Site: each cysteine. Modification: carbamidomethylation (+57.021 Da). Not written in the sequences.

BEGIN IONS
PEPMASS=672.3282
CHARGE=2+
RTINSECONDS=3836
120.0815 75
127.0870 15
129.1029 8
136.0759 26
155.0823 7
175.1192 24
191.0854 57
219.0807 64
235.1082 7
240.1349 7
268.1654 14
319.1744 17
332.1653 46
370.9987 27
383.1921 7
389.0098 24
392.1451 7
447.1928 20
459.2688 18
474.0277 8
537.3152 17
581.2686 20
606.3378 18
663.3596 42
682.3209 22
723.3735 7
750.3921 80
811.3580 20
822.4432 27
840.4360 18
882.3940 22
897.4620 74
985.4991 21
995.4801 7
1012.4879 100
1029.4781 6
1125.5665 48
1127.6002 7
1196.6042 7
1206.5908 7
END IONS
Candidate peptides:
1. M(ox)ALDFSGFGNLR [99%]
Mods: oxidation on M1
Formula: C59H90N16O18S
Monoisotopic mass: 1342.6340 Da
Bonds covered: 9 of 11
Protein: Transforming growth factor beta activator LRRC33 (NRROS, Q86YC3)
Position in protein: 528-539
Species: Homo sapiens
Measured neutral mass: 1342.642 Da
Peak labels:
y1 175.1192
y4 459.2688
y5 606.3378
y6 663.3596
y7 750.3921
y8 897.4620
y9 1012.4879
y10 1125.5665
y11 1196.6042
b2 219.0807
b3 332.1653
b4 447.1928
b2-CH4SO 155.0823
b3-CH4SO 268.1654
b4-CH4SO 383.1921
a2 191.0854
int. FS 235.1082
imm F 120.0815

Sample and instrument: Material from Homo sapiens was analysed. The fragmentation method was HCD.